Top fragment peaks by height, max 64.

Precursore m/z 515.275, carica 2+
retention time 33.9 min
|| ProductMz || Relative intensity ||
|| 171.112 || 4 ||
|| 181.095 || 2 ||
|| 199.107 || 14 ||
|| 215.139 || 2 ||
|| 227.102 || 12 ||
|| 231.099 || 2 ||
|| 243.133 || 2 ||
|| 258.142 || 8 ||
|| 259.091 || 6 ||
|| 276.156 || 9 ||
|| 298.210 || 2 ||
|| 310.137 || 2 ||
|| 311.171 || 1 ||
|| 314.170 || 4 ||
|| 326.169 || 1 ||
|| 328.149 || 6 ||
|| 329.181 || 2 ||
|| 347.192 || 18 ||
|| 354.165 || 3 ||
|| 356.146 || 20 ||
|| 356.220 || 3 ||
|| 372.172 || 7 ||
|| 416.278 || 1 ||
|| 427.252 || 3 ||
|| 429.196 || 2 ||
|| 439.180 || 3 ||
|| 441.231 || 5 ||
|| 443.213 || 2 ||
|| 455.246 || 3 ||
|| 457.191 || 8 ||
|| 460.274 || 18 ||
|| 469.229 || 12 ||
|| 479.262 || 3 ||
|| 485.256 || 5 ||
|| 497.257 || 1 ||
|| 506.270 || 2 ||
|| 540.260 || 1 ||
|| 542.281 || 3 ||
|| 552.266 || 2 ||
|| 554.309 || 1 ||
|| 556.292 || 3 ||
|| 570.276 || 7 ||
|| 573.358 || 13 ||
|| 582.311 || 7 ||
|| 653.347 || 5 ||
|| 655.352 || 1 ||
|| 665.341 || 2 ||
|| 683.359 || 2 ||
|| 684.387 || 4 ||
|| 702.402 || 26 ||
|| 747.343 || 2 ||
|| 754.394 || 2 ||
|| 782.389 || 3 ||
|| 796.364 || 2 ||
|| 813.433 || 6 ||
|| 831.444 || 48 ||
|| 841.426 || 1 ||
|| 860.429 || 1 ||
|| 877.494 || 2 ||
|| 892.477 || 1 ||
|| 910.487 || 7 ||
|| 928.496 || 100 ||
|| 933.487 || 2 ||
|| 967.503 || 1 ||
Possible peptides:
1) TPEEILAEK [99%]
Monoisotopic mass: 1028.5390 Da
Bond coverage: 7 of 8
Neutral mass: 1028.535 Da
Marked peaks:
171.112: a2
181.095: b2-H2O
199.107: b2
215.139: int EI-CO
227.102: int PE
231.099: int EE-CO
243.133: int EI
258.142: y2-H2O
259.091: int EE
276.156: y2
298.210: int ILA
310.137: b3-H2O
314.170: int LAE
328.149: b3
329.181: y3-H2O
347.192: y3
354.165: int EEI-H2O
356.146: int PEE
356.220: int EIL
372.172: int EEI
427.252: int EILA
429.196: a4
439.180: b4-H2O
457.191: b4
460.274: y4
469.229: int PEEI
485.256: int EEIL
506.270: precursor-H2O(2+)
542.281: a5
552.266: b5-H2O
570.276: b5
573.358: y5
582.311: int PEEIL
653.347: int PEEILA
683.359: b6
684.387: y6-H2O
702.402: y6
754.394: b7
813.433: y7-H2O
831.444: y7
910.487: y8-H2O
928.496: y8

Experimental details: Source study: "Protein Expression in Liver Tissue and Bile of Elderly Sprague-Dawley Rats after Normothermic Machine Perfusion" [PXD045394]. The material is from Rattus norvegicus. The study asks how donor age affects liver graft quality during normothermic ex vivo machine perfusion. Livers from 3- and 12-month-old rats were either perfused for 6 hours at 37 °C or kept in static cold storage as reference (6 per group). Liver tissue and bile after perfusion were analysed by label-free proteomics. Recorded for this sample: strain: Sprague-Dawley; material: liver tissue. Proteolysis was carried out with trypsin. The peptides were measured on impact II.